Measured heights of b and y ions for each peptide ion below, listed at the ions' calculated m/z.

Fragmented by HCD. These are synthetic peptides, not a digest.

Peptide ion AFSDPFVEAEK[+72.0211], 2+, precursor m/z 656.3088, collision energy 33
<peaks>
- 219.113 (999) b2
- 419.214 (200) y3
- 421.172 (72) b4
- 446.227 (71) y7++
- 548.256 (133) y4
- 647.325 (186) y5
- 794.393 (112) y6
- 891.446 (536) y7
- 1093.484 (240) b10
- 1093.505 (240) y9
</peaks>

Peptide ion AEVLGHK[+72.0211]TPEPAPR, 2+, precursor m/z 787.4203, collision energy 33
<peaks>
- 175.119 (187) y1
- 201.087 (570) b2
- 272.172 (107) y2
- 300.155 (480) b3
- 343.209 (22) y3
- 413.239 (28) b4
- 440.262 (919) y4
- 470.261 (40) b5
- 552.793 (438) y9++
- 569.304 (25) y5
- 581.304 (262) y10++
- 607.320 (255) b6
- 616.320 (33) b11++
- 637.846 (241) y11++
- 666.357 (800) y6
- 687.380 (230) y12++
- 700.364 (9) b13++
- 751.902 (45) y13++
- 767.405 (822) y7
- 807.436 (305) b7
- 908.484 (232) b8
- 967.521 (901) y8
- 1005.536 (48) b9
- 1104.580 (363) y9
- 1134.579 (188) b10
- 1161.601 (999) y10
- 1231.632 (12) b11
- 1274.685 (328) y11
- 1302.669 (67) b12
- 1373.754 (72) y12
</peaks>

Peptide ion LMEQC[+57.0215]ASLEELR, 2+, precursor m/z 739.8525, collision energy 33
<peaks>
- 175.119 (336) y1
- 245.132 (350) b2
- 288.203 (244) y2
- 374.174 (103) b3
- 417.246 (163) y3
- 502.233 (48) b4
- 546.288 (269) y4
- 659.372 (242) y5
- 746.404 (691) y6
- 817.441 (695) y7
- 977.472 (999) y8
- 1105.531 (539) y9
- 1234.573 (713) y10
- 1365.614 (69) y11
</peaks>

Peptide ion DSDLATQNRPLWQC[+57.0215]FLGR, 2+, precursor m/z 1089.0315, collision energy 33
<peaks>
- 175.119 (999) y1
- 232.140 (314) y2
- 318.093 (847) b3
- 345.224 (104) y3
- 431.177 (385) b4
- 492.293 (118) y4
- 502.214 (327) b5
- 603.262 (89) b6
- 652.324 (291) y5
- 780.382 (312) y6
- 930.489 (567) y15++
- 966.461 (219) y7
- 973.465 (125) b16++
- 1001.465 (344) b9
- 1079.546 (149) y8
- 1176.598 (778) y9
- 1211.601 (116) b11
- 1397.681 (209) b12
</peaks>

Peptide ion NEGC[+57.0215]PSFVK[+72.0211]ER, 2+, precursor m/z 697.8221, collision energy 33
<peaks>
- 175.119 (135) y1
- 244.093 (350) b2
- 301.114 (141) b3
- 304.162 (31) y2
- 467.753 (95) y7++
- 504.278 (66) y3
- 576.279 (26) y9++
- 603.346 (71) y4
- 750.414 (70) y5
- 837.446 (87) y6
- 934.499 (999) y7
- 1151.551 (131) y9
</peaks>

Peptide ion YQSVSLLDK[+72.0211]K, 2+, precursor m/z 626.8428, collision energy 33
<peaks>
- 147.113 (203) y1
- 292.129 (575) b2
- 347.229 (657) y2
- 379.161 (141) b3
- 462.256 (312) y3
- 478.230 (29) b4
- 575.340 (292) y4
- 688.424 (131) y5
- 775.456 (560) y6
- 874.524 (196) y7
- 961.556 (999) y8
- 1089.615 (31) y9
</peaks>

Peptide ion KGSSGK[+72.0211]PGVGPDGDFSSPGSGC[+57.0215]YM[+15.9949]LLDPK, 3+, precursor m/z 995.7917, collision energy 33
<peaks>
- 147.113 (768) y1
- 186.124 (203) b2
- 244.166 (830) y2
- 359.193 (456) y3
- 472.277 (779) y4
- 1256.565 (999) y11
- 1527.682 (391) y14
</peaks>

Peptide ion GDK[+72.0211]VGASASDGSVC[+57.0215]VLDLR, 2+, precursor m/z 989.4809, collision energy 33
<peaks>
- 173.056 (37) b2
- 175.119 (276) y1
- 288.203 (728) y2
- 373.172 (999) b3
- 403.230 (100) y3
- 472.240 (69) b4
- 516.314 (110) y4
- 610.801 (45) y11++
- 615.382 (69) y5
- 758.368 (66) b8
- 1018.535 (44) y9
- 1506.722 (141) y15
- 1605.790 (56) y16
</peaks>

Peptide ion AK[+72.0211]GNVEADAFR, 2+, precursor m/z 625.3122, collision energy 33
<peaks>
- 175.119 (188) y1
- 272.160 (223) b2
- 290.148 (54) y5++
- 322.187 (25) y2
- 329.182 (91) b3
- 393.224 (186) y3
- 443.225 (33) b4
- 508.251 (52) y4
- 542.293 (30) b5
- 579.289 (169) y5
- 589.794 (26) y10++
- 708.331 (315) y6
- 807.400 (146) y7
- 921.442 (111) y8
- 978.464 (999) y9
</peaks>

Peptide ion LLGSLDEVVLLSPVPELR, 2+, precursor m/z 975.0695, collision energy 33
<peaks>
- 175.119 (125) y1
- 227.175 (132) b2
- 284.197 (44) b3
- 288.203 (181) y2
- 371.229 (97) b4
- 417.246 (10) y3
- 484.313 (23) b5
- 514.298 (277) y4
- 599.340 (41) b6
- 613.367 (24) y5
- 710.420 (477) y6
- 728.383 (58) b7
- 797.452 (999) y7
- 827.451 (89) b8
- 910.536 (638) y8
- 926.519 (102) b9
- 1023.620 (746) y9
- 1039.603 (37) b10
- 1122.688 (808) y10
- 1221.757 (293) y11
- 1350.799 (170) y12
- 1465.826 (285) y13
- 1578.910 (69) y14
- 1665.942 (15) y15
- 1722.964 (101) y16
</peaks>

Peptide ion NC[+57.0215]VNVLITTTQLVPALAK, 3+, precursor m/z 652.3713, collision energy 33
<peaks>
- 147.113 (125) y1
- 218.150 (99) y2
- 275.081 (295) b2
- 331.234 (106) y3
- 374.149 (153) b3
- 488.192 (116) b4
- 499.324 (999) y5
- 587.261 (308) b5
- 598.392 (380) y6
- 700.345 (249) b6
- 711.476 (314) y7
- 839.535 (154) y8
- 940.583 (115) y9
- 1041.630 (60) y10
- 1142.678 (79) y11
</peaks>

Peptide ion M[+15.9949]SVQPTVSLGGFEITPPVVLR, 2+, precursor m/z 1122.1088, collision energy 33
<peaks>
- 175.119 (139) y1
- 235.075 (627) b2
- 288.203 (85) y2
- 334.143 (826) b3
- 387.271 (93) y3
- 462.202 (282) b4
- 583.393 (56) y5
- 660.302 (18) b6
- 680.445 (999) y6
- 759.371 (42) b7
- 781.493 (355) y7
- 891.512 (25) y17++
- 894.577 (225) y8
- 1023.620 (203) y9
- 1170.688 (117) y10
- 1227.710 (283) y11
- 1284.731 (945) y12
- 1397.815 (313) y13
- 1484.847 (928) y14
- 1583.916 (165) y15
- 1684.963 (79) y16
- 1782.016 (843) y17
- 1910.075 (61) y18
</peaks>

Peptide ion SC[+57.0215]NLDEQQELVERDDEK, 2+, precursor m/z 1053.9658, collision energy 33
<peaks>
- 147.113 (146) y1
- 248.070 (999) b2
- 276.155 (413) y2
- 362.113 (469) b3
- 391.182 (141) y3
- 475.197 (280) b4
- 506.209 (60) y4
- 590.224 (112) b5
- 662.310 (301) y5
- 719.266 (164) b6
- 759.358 (76) y12++
- 791.353 (448) y6
- 816.871 (84) y13++
- 873.413 (104) y14++
- 890.421 (469) y7
- 930.435 (163) y15++
- 1003.505 (499) y8
- 1010.450 (306) y16++
- 1132.548 (375) y9
- 1260.607 (519) y10
- 1388.665 (325) y11
- 1517.708 (445) y12
- 1632.735 (505) y13
- 1716.749 (99) b14
- 1745.819 (168) y14
- 1831.776 (161) b15
- 1859.862 (104) y15
</peaks>

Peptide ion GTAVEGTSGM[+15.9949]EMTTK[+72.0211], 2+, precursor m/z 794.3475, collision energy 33
<peaks>
- 159.076 (325) b2
- 230.114 (179) b3
- 329.182 (553) b4
- 443.188 (999) y7++
- 458.225 (153) b5
- 515.246 (440) b6
- 552.270 (871) y4
- 616.294 (518) b7
- 681.312 (585) y5
- 765.837 (219) y14++
</peaks>